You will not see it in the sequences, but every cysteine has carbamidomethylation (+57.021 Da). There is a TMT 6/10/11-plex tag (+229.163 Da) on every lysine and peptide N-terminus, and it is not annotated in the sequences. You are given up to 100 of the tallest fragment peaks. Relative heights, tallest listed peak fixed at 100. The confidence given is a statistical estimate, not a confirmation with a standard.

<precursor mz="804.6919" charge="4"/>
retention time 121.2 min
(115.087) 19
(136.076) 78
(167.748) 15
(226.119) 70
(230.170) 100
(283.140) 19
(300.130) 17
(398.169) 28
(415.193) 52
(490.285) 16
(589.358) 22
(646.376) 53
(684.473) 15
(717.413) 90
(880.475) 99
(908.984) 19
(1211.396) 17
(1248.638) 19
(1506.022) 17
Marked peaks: 230.170 cleaved tag | 880.475 b6 | 717.413 b5 | 136.076 immonium Y | 226.119 PQ internal | 646.376 b4 | 415.193 y4 | 398.169 y4-NH3 | 589.358 b3 | 1248.638 b10-H2O | 283.140 PQG internal | 300.130 y3-H2O | 490.285 b2
Best hit: PYVGAYLDSAINNVKPVLDTVLPQGN [uncertain, 60%]
Neutral mass: 3214.738 Da

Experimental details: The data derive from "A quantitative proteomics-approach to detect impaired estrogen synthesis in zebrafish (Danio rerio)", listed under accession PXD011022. The sample comes from Danio rerio. Protein cleavage by trypsin. MS used: Q Exactive.